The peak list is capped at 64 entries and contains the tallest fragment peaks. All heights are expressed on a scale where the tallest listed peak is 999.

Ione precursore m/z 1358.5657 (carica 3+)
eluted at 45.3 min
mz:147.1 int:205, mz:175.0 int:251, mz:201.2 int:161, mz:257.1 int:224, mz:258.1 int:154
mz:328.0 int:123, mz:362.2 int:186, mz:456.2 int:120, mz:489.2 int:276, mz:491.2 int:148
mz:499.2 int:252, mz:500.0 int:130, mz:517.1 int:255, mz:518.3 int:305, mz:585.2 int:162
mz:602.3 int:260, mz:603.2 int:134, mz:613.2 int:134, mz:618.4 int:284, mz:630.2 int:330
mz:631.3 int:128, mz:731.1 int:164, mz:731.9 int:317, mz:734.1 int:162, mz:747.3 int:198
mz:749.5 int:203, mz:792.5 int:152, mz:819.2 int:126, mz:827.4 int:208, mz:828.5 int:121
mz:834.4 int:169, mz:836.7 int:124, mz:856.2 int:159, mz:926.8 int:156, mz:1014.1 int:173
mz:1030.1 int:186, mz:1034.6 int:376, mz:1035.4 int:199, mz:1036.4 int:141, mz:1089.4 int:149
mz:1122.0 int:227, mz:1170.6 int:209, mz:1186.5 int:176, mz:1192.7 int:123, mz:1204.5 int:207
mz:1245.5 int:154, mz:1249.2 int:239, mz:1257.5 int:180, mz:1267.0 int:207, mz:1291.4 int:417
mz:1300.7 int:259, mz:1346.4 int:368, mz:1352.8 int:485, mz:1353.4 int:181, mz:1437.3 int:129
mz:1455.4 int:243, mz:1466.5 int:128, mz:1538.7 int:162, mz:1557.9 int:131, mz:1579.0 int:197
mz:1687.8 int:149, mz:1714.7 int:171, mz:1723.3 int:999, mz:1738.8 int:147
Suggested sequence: MAGQEIPEEGREVEEFSEEEDADDSDDSEAEKQSQK via the M+1 peak - 40%; MAGQEIPEEGREVEEFSEEEDADDSDDSEAEKQ(deam)SQK - 35%; another sequence or form - 25%
Deamidation and a 13C precursor both add about 1 Da.
Precursor neutral mass: 4072.675 Da (M+1 peak)
Annotation for the first candidate:
147.1  y1
175.0  a2
257.1  y2-H2O
362.2  y3
489.2  a5
499.2  b5-H2O
517.1  b5
518.3  y9(2+)
602.3  a6
613.2  b6-NH3
618.4  y5
630.2  b6
631.3  b6+i
734.1  y13(2+)
747.3  y6
856.2  b8
1034.6  y9
1035.4  y9+i
1089.4  b19(2+)
1170.6  a11
1267.0  b34(3+)
1466.5  y13
1538.7  b14-NH3

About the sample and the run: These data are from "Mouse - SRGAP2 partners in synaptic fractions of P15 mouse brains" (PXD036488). Species sampled: Mus musculus. Sample conditions: strain: Swiss; material: brain synaptic membrane fraction; time: postnatal day 15; extract: co-immunoprecipitation, on-bead tryptic digest. Peptides were generated by digestion with trypsin. Spectra from Orbitrap Fusion, fragmentation method HCD. Fragment masses are of low resolution, good to about 0.5 m/z.